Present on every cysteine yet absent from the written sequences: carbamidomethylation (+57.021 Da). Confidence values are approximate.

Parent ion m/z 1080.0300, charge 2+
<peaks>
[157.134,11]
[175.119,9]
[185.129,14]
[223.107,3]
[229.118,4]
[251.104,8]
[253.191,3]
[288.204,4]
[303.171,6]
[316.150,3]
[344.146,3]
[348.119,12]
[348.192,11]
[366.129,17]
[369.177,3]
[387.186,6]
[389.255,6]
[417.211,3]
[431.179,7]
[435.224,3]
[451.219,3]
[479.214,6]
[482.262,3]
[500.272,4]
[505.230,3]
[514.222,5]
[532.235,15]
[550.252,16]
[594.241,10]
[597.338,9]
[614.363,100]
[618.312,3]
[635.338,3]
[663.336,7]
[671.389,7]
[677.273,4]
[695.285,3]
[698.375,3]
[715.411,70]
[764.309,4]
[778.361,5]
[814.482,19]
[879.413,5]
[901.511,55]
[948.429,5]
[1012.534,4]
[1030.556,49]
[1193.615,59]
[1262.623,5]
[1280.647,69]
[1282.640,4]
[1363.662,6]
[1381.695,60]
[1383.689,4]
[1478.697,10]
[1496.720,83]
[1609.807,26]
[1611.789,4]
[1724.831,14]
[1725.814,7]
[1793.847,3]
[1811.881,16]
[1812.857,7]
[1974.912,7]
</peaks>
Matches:
#1 ALYSDLDTSYESVTPQTLR	high
PTMs: none
Calculated mass: 2158.0430 Da
Mass error: +1.1 ppm
Intensity explained: 89%
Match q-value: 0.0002
Order not fixed by the main ion series: A1-L2, P15-Q16
Marked peaks: a2 (157.134), y1 (175.119), b2 (185.129), int(YS-CO) (223.107), int(DL) (229.118), int(YS) (251.104), y2 (288.204), int(SDL) (316.150), int(DLD) (344.146), int(YSD-H2O) (348.119), b3 (348.192), int(YSD) (366.129), y3 (389.255), b4-H2O (417.211), int(SDLD) (431.179), b4 (435.224), int(LYSD) (479.214), b5-H2O (532.235), b5 (550.252), y5-NH3 (597.338), y5 (614.363), a6 (635.338), b6 (663.336), y6 (715.411), b7 (778.361), y7 (814.482), b8 (879.413), y8 (901.511), b9-H2O (948.429), y9-H2O (1012.534), y9 (1030.556), y10 (1193.615), y11 (1280.647), y12 (1381.695), y13-H2O (1478.697), y13 (1496.720), y14 (1609.807), y15 (1724.831), y16-H2O (1793.847), y16 (1811.881), y17 (1974.912)

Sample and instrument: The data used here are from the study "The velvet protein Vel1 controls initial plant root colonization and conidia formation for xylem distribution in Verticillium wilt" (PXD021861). This one is from Verticillium dahliae JR2. Recorded for this sample: strain: JR2; material: mycelium; medium: potato dextrose medium; time: 72 h growth; extract: GFP-Trap affinity pull-down. Digestion was done with trypsin. Measured on Q Exactive HF. Processing: isotope clusters collapsed and converted to charge 1; other peaks left as measured.